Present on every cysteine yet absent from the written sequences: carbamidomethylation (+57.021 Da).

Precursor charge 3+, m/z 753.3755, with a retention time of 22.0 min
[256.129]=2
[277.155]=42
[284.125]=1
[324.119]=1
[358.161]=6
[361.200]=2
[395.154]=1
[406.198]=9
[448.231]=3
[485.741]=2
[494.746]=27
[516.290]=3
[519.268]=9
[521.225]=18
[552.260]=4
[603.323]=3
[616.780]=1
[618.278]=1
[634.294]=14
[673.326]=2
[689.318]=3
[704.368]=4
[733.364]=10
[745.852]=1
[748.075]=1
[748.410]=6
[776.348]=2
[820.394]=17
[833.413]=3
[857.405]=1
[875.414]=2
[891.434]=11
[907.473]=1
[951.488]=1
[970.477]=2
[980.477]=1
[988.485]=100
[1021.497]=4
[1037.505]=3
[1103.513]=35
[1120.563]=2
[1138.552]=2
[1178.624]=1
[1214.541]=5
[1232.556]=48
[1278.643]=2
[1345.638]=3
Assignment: GVRVETYTDVTGFETSGGQVR
Chance of being right: 90%
Modified residues: none | Chemical formula: C96H152N28O35 | Calculated monoisotopic mass: 2257.0975 Da | Intensity explained: 6% | Bonds covered: 8 of 20 | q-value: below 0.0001 | Neutral mass: 2257.105 Da | Stretches of unproven order: G1-D9, G17-R21
Matched peaks: y_5 = 516.29 | y_6 = 603.32 | y_7 = 704.37 | y_8 = 833.41 | y_9 = 980.48 | y_10 = 1037.51 | y_11 = 1138.55 | b_9 = 1021.50 | b_10 = 1120.56 | b_12 = 1278.64

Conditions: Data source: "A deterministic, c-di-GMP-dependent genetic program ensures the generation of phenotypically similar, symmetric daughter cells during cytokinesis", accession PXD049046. Organism(s): Myxococcus xanthus. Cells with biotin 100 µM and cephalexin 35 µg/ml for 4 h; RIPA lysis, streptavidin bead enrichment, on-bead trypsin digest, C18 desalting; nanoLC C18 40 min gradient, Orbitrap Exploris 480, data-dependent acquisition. Experimental condition: material: cells; treatment: biotin 100 µM and cephalexin 35 µg/ml; time: 4 h; medium: 1% CTT liquid medium; extract: streptavidin enrichment of biotinylated proteins, on-bead tryptic digest. Proteolysis: trypsin. These are HCD spectra acquired on Orbitrap Exploris 480.